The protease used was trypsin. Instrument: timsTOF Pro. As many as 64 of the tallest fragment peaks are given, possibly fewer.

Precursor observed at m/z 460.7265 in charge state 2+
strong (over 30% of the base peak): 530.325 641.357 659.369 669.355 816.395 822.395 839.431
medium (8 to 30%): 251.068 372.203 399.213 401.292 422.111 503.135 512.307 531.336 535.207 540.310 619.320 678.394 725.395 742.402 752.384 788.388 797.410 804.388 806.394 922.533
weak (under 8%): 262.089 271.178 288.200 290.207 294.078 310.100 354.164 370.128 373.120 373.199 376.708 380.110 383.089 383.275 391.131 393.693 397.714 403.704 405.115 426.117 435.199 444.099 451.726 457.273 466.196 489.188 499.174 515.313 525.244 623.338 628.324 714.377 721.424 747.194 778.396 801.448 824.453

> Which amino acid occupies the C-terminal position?
R, that is, arginine.

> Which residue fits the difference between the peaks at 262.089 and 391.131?
The residue matching the gap of 129.042 is glutamate (E), residue mass 129.043.

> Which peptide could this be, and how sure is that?
  NM[Oxidation]EELIR (confidence 0.99)

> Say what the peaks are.
b2 at 262.089, y2-NH3 at 271.178, y2 at 288.200, b3-H2O at 373.120, y3-H2O at 383.275, b3 at 391.131, y3 at 401.292, y6++ at 403.704, p-H2O++ at 451.726, b4-NH3 at 503.135, y4-H2O at 512.307, y4 at 530.325, y5-H2O at 641.357, y5 at 659.369, y6-CH4SO at 742.402, y6-H2O at 788.388, y6 at 806.394

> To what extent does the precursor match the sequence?
The error is -5.3 ppm relative to the theoretical m/z of 460.7289.

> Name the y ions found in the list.
y2, y3, y4, y5 and y6.

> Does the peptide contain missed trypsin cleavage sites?
Zero missed sites.

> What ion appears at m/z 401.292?
The signal at m/z 401.292 corresponds to y3, namely the last 3 residues (LIR), charge 1+.